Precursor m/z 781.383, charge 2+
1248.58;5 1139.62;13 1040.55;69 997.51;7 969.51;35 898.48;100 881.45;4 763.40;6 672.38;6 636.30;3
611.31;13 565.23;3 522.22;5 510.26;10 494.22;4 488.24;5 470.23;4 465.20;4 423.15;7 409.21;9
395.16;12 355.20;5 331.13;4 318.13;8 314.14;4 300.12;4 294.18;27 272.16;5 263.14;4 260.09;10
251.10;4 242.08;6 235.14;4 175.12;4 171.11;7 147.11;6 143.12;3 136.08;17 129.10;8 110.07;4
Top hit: GSDYVAAPENAAALGR (prob. 0.90)
Mods: none
Theoretical neutral mass: 1560.7532 Da
Intensity explained: 69%
Bond coverage: 7 of 15
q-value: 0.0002
Organism: Streptomyces rimosus
Measured neutral mass: 1560.751 Da
Assigned peaks:
898.48  y9
1040.55  y11
969.51  y10
136.08  immonium Y
1139.62  y12
395.16  a4
260.09  b3
423.15  b4
171.11  VA internal
242.08  b3-H2O
672.38  y7
522.22  b5
175.12  y1
881.45  y9-NH3
235.14  YV-CO internal
263.14  YV internal
465.20  SDYV internal
494.22  a5
143.12  VA-CO internal

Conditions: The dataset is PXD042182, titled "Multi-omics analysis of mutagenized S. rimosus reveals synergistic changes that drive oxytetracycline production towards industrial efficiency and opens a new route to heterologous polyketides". Sampled organism(s): Streptomyces rimosus subsp. rimosus. Sample conditions: material: cells. Digestion: trypsin. Measurements were performed with Q Exactive HF as the instrument. Fragment m/z values are singly charged equivalents where a charge could be assigned, and as recorded otherwise.